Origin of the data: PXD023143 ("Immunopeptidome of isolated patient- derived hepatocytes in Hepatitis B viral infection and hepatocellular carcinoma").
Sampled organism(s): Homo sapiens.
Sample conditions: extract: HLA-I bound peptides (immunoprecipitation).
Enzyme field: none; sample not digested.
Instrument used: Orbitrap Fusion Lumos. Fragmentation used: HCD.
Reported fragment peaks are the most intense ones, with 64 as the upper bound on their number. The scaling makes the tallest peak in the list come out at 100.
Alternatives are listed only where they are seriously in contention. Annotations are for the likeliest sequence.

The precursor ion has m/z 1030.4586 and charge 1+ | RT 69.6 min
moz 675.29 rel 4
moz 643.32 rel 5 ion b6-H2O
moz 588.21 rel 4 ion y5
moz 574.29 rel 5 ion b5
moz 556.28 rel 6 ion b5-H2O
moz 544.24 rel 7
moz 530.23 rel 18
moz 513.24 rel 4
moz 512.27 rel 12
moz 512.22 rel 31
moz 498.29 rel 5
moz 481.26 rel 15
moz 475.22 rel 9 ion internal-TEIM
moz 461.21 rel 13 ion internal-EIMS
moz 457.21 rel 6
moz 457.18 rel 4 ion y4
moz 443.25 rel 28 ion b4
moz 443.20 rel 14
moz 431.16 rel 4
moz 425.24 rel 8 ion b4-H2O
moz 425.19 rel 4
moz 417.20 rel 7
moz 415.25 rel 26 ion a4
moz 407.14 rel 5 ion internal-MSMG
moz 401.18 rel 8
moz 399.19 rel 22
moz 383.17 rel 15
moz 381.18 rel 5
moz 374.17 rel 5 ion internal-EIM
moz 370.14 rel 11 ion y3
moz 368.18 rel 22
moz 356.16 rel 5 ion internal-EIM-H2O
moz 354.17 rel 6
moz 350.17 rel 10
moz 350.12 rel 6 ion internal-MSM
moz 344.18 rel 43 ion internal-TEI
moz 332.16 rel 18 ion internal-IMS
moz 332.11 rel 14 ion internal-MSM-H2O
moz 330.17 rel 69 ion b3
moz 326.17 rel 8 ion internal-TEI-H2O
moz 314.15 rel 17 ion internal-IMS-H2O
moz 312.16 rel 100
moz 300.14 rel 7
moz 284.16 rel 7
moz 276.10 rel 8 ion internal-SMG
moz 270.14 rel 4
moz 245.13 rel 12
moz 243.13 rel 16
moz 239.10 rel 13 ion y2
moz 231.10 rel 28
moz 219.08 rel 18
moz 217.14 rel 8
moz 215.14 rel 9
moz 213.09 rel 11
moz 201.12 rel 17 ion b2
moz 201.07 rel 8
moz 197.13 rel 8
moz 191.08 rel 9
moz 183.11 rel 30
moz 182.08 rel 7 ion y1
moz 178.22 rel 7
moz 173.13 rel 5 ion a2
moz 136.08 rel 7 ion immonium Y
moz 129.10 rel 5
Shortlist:
1) VTEIMSMGY, high, 98%
PTMs: none
Molecular formula: C44H71N9O15S2
Calculated mass: 1029.4511 Da
Cleavages seen: 7 of 8
Protein: UV excision repair protein RAD23 homolog B (RAD23B, P54727)
Residues: 194-202
Taxon: Homo sapiens
Precursor neutral mass: 1029.451 Da